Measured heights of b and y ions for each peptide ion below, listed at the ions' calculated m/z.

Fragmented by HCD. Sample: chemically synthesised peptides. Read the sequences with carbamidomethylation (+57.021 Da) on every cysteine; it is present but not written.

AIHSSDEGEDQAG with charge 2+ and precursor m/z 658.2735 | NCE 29
147.076 -> I=29 (y2+)
275.135 -> I=5 (y3+)
390.162 -> I=5 (y4+)
399.175 -> I=2 (b8++)
409.219 -> I=16 (b4+)
463.696 -> I=26 (b9++)
496.251 -> I=7 (b5+)
521.210 -> I=82 (b10++)
576.226 -> I=14 (y6+)
585.239 -> I=24 (b11++)
611.278 -> I=16 (b6+)
620.757 -> I=24 (b12++)
740.321 -> I=37 (b7+)
797.342 -> I=29 (b8+)
926.385 -> I=100 (b9+)
1041.412 -> I=62 (b10+)
1169.471 -> I=35 (b11+)

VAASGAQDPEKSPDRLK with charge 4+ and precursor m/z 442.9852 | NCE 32
147.113 -> I=3 (y1+)
171.113 -> I=54 (b2+)
208.653 -> I=2 (y3++)
242.150 -> I=6 (b3+)
260.197 -> I=2 (y2+)
314.692 -> I=7 (y5++)
357.205 -> I=12 (y9+++)
358.208 -> I=6 (y6++)
386.203 -> I=6 (b5+)
416.298 -> I=14 (y3+)
422.256 -> I=9 (y7++)
438.233 -> I=1 (y11+++)
457.241 -> I=3 (b6+)
461.912 -> I=3 (y12+++)
480.920 -> I=4 (y13+++)
486.777 -> I=4 (y8++)
509.930 -> I=9 (y14+++)
531.325 -> I=3 (y4+)
535.304 -> I=100 (y9++)
592.817 -> I=23 (y10++)
628.378 -> I=37 (y5+)
656.846 -> I=23 (y11++)
692.365 -> I=22 (y12++)
715.410 -> I=41 (y6+)
720.876 -> I=74 (y13++)
764.392 -> I=65 (y14++)
799.910 -> I=6 (y15++)
843.505 -> I=15 (y7+)
972.547 -> I=5 (y8+)
1069.600 -> I=25 (y9+)
1184.627 -> I=4 (y10+)

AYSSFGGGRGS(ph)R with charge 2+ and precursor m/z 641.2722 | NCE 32
175.119 -> I=51 (y1+)
235.108 -> I=100 (b2+)
322.140 -> I=23 (b3+)
726.304 -> I=25 (y7+)
883.406 -> I=23 (b9+)
1047.437 -> I=18 (y10+)

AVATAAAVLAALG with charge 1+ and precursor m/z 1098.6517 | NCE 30
171.113 -> I=3 (b2+)
242.150 -> I=6 (b3+)
343.198 -> I=7 (b4+)
414.235 -> I=23 (b5+)
444.282 -> I=1 (y5+)
485.272 -> I=63 (b6+)
556.309 -> I=100 (b7+)
655.377 -> I=66 (b8+)
768.461 -> I=45 (b9+)
839.499 -> I=38 (b10+)
910.536 -> I=9 (b11+)

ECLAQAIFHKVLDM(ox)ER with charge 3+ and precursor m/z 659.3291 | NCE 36
175.119 -> I=35 (y1+)
290.081 -> I=96 (b2+)
304.162 -> I=4 (y2+)
403.165 -> I=14 (b3+)
451.197 -> I=51 (y3+)
453.739 -> I=10 (y7++)
522.269 -> I=55 (y8++)
566.224 -> I=24 (y4+)
595.803 -> I=35 (y9++)
652.345 -> I=16 (y10++)
679.308 -> I=59 (y5+)
687.864 -> I=65 (y11++)
751.893 -> I=27 (y12++)
778.376 -> I=100 (y6+)
787.411 -> I=80 (y13++)
843.953 -> I=37 (y14++)
906.471 -> I=88 (y7+)
1043.530 -> I=49 (y8+)
1190.599 -> I=41 (y9+)
1303.683 -> I=12 (y10+)
1374.720 -> I=8 (y11+)

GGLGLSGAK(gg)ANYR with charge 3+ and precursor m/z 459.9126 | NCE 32
115.050 -> I=9 (b2+)
175.119 -> I=12 (y1+)
228.134 -> I=10 (b3+)
285.156 -> I=11 (b4+)
338.182 -> I=14 (y2+)
383.204 -> I=20 (y5++)
398.240 -> I=2 (b5+)
418.722 -> I=22 (y6++)
428.238 -> I=2 (b9++)
447.233 -> I=20 (y7++)
452.225 -> I=36 (y3+)
485.272 -> I=2 (b6+)
490.749 -> I=48 (y8++)
523.262 -> I=100 (y4+)
547.291 -> I=13 (y9++)
575.802 -> I=15 (y10++)
613.330 -> I=1 (b8+)
632.344 -> I=2 (y11++)
765.400 -> I=34 (y5+)
836.437 -> I=16 (y6+)
893.459 -> I=31 (y7+)
980.491 -> I=42 (y8+)